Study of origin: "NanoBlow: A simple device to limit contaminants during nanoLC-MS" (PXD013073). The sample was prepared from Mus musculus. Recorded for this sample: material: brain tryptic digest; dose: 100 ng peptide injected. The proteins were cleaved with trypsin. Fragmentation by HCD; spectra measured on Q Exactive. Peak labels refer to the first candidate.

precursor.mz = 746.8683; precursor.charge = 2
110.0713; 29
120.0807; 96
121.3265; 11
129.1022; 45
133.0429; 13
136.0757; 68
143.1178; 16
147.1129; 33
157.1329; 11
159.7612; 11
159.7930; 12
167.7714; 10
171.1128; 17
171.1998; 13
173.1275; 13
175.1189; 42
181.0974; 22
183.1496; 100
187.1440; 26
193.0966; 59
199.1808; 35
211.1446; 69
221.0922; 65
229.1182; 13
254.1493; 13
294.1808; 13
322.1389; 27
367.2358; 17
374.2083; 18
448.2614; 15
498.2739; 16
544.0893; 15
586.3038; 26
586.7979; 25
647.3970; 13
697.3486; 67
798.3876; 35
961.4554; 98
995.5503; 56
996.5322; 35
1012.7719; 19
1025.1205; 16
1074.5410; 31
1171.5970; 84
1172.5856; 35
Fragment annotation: 175.1189 (y1); 697.3486 (y5); 798.3876 (y6); 961.4554 (y7); 1074.5410 (y8); 1171.5970 (y9); 586.3038 (y9^2); 221.0922 (b2); 322.1389 (b3); 193.0966 (a2); 183.1496 (internal-PI-CO); 211.1446 (internal-PI); 374.2083 (internal-PIY); 120.0807 (immonium F); 136.0757 (immonium Y)
Best match: GYTPIYTPFFMR
Match probability: 0.99
Modifications: none; Calculated monoisotopic mass: 1491.7221 Da; Precursor error: -0.0 ppm; Explained intensity: 59%; Bond coverage: 7 of 11; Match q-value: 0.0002; From protein: Serine--tRNA ligase, cytoplasmic (Sars1, P26638); Protein positions: 219-230; Organism: Mus musculus; Neutral mass: 1491.722 Da